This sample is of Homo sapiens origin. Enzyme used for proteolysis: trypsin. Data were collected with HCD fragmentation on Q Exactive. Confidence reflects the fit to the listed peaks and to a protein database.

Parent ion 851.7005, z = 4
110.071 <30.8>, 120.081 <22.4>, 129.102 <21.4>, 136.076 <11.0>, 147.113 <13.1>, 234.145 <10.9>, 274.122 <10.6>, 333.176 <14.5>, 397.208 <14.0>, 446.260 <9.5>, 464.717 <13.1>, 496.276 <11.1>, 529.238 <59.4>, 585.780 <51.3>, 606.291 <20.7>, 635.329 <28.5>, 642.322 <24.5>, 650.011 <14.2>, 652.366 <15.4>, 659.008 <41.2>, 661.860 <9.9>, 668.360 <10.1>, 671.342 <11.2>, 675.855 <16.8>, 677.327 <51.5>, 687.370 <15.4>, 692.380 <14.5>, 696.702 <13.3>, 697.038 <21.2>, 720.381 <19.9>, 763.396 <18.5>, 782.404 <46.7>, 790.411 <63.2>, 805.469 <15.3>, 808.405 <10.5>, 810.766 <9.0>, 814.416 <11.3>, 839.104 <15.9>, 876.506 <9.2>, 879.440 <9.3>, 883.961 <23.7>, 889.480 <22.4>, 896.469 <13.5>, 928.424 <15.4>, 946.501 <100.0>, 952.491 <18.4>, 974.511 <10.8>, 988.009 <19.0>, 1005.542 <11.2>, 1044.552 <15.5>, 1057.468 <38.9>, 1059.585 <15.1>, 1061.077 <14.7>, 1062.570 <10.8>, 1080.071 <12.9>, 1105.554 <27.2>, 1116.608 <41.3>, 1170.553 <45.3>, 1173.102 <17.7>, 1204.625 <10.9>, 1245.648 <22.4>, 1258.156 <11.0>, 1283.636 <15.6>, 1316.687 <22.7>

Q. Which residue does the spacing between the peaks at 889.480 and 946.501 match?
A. Subtraction gives 57.021, which matches the residue mass of glycine (G) (57.021).

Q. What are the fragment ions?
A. 147.113 y1, 333.176 y3, 446.260 y4, 606.291 y5, 677.327 y6, 790.411 y7, 889.480 y8, 946.501 y9, 1059.585 y10, 1116.608 y11, 1245.648 y12, 1316.687 y13, 1061.077 y21(2+), 928.424 b8, 464.717 b8(2+), 1057.468 b9, 529.238 b9(2+), 1170.553 b10, 585.780 b10(2+), 1283.636 b11, 642.322 b11(2+), 883.961 b16(2+), 952.491 b17(2+), 635.329 b17(3+), 988.009 b18(2+), 659.008 b18(3+), 1044.552 b19(2+), 696.702 b19(3+), 1080.071 b20(2+), 720.381 b20(3+), 763.396 b21(3+), 1173.102 b22(2+), 782.404 b22(3+), 1258.156 b24(2+), 839.104 b24(3+), 129.102 y1-H2O, 274.122 int. C[Carbamidomethyl]I, 110.071 immonium H, 120.081 immonium F, 697.038 b19(3+) iso1

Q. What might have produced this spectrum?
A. RHVFGESDELIGQKVAHALAEGLGVIAC[Carbamidomethyl]IGEK (firm, 99%)

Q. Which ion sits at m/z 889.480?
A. The ion y8 gives the peak at m/z 889.480; it corresponds to the last 8 residues (VIACIGEK), charge 1+.

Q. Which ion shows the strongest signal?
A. At m/z 946.501 the ion is y9, which denotes the last 9 residues (GVIACIGEK), charge 1+.

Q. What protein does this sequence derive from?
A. Triosephosphate isomerase (TPI1, P60174), residues 100 to 131.

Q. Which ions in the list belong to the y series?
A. y1, y3, y4, y5, y6, y7, y8, y9, y10, y11, y12, y13 and y21.